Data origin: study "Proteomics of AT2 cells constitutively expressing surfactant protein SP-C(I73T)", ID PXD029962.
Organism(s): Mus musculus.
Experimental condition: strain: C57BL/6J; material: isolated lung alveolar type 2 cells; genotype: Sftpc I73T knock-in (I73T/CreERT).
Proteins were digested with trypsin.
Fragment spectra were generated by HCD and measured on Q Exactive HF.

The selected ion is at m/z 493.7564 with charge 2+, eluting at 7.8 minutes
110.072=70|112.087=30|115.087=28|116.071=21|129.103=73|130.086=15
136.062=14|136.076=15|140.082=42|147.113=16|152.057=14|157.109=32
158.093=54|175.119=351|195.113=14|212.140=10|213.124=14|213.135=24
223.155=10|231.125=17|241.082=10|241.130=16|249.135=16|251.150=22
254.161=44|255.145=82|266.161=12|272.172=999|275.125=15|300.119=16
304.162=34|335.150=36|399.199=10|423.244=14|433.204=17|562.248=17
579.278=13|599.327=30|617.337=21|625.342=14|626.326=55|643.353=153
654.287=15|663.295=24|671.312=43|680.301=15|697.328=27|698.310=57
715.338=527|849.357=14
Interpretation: RTGTPSDPR
Confidence: good, 85%
Modified residues: none
Calculated mass: 985.4941 Da
Error: +4.2 ppm
Observed mass: 985.498 Da
Order not fixed by the main ion series: R1-D7
Annotated peaks: 112.087 imm. R-NH3; 157.109 y1-H2O; 158.093 y1-NH3; 175.119 y1; 241.130 b2-NH3; 254.161 y2-H2O; 255.145 y2-NH3; 272.172 y2; 300.119 int(PSD); 399.199 b4-NH3; 697.328 b7-H2O; 698.310 b7-NH3; 715.338 b7
Further peaks fit a co-eluting peptide: KHHLDGETEEER (3+), giving 266.161 b2; 304.162 y2; 433.204 y3; 562.248 y4; 663.295 y5; 849.357 y7